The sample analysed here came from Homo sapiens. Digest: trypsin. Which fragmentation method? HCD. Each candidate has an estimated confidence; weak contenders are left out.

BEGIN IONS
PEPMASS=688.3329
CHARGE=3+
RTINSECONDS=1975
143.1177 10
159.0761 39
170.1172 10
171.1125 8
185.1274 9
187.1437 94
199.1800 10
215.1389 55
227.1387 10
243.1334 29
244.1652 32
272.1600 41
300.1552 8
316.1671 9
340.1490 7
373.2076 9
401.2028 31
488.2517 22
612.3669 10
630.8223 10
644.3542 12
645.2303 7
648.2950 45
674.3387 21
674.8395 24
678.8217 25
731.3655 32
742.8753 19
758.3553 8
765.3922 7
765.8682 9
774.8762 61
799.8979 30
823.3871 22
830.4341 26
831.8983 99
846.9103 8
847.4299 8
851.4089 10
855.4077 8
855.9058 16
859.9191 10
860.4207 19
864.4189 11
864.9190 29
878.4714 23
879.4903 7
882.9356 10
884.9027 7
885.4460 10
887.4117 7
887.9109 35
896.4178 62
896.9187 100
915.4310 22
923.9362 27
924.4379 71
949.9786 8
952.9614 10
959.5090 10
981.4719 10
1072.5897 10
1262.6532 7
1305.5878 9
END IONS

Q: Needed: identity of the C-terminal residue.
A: Lysine (K).

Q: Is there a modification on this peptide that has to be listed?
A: Yes. To report: oxidation on M16.

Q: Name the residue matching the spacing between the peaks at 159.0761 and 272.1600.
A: With a residue mass of 113.0841, leucine or isoleucine (L/I) matches the gap of 113.0839.

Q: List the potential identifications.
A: TGLENSNSTDTLWRPM[Oxidation]PK
Certainty: high, 99%

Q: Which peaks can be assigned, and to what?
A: 896.9187 (y_15^2 iso1) | 831.8983 (y_14^2) | 187.1437 (internal TL-28) | 896.4178 (y_15^2) | 774.8762 (y_13^2) | 215.1389 (internal TL) | 272.1600 (b_3) | 159.0761 (b_2) | 887.9109 (y_15-17^2) | 244.1652 (y_2) | 731.3655 (y_12^2) | 401.2028 (b_4) | 799.8979 (y_14-64^2) | 243.1334 (internal LE) | 830.4341 (y_6) | 674.8395 (y_11^2 iso1) | 823.3871 (y_14-17^2) | 488.2517 (y_4) | 674.3387 (y_11^2) | 742.8753 (y_13-64^2) | 644.3542 (y_5) | 864.4189 (y_15-64^2) | 143.1177 (internal GL-28) | 981.4719 (y_17^2) | 227.1387 (y_2-17) | 952.9614 (y_16^2) | 630.8223 (y_10^2) | 373.2076 (a_4) | 765.8682 (y_13-18^2) | 300.1552 (internal GLE) | 171.1125 (internal GL) | 887.4117 (y_15-18^2)

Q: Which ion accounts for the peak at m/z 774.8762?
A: Identity of m/z 774.8762: y_13^2 - the last 13 residues (SNSTDTLWRPMPK), charge 2+.

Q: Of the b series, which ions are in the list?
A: b2, b3 and b4.